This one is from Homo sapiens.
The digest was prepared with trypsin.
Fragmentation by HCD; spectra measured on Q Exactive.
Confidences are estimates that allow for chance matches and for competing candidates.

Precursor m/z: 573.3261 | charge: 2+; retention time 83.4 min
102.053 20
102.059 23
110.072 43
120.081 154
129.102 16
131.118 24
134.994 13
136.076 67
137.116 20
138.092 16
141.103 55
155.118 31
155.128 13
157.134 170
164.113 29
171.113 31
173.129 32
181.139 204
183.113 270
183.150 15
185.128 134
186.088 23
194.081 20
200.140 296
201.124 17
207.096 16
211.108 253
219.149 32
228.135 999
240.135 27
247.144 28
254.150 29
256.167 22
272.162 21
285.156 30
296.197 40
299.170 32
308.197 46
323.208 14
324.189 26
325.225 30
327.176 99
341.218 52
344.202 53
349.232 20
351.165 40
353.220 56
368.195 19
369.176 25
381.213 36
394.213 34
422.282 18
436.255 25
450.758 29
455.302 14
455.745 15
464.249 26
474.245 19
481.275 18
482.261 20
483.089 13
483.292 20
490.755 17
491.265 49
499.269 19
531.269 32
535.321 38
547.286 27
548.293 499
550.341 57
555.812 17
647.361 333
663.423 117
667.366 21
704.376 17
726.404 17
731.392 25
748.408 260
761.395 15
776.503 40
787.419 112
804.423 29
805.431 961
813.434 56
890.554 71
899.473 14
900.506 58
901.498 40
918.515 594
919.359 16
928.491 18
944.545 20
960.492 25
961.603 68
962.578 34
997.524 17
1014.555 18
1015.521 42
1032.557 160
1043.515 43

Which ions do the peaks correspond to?
y_1+ = 181.14; y_2+ = 344.20; y_4+ = 548.29; y_5+ = 647.36; y_6+ = 748.41; y_7+ = 805.43; y_8+ = 918.52; y_9+ = 1032.56; b_2+ = 228.14; b_3+ = 341.22; y_1-NH3+ = 164.11; y_2-NH3+ = 327.18; y_3-NH3+ = 474.25; y_4-NH3+ = 531.27; y_7-H2O+ = 787.42; y_7-H2O++ = 394.21; y_8-H2O+ = 900.51; y_8-H2O++ = 450.76; y_9-H2O+ = 1014.56; b_2-NH3+ = 211.11; b_3-H2O+ = 323.21; b_4-NH3+ = 381.21; b_5-H2O+ = 481.28; b_5-NH3+ = 482.26; a_2+ = 200.14; internal LG = 171.11; internal TV-CO = 173.13; internal TV-H2O = 183.11; internal TV = 201.12; internal LGT-H2O = 254.15; internal LGT = 272.16; internal NLG = 285.16; Imm-F = 120.08; Imm-Y = 136.08

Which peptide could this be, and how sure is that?
#1 LNLGTVGFYR[Label:13C(6)], very strong, 99%

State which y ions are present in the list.
y1, y2, y4, y5, y6, y7, y8 and y9.

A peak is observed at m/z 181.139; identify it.
Peak m/z 181.139 -> y_1+: the last residue (R), charge 1+.

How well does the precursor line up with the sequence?
By calculation the m/z is 573.3241, which means an error of +3.5 ppm.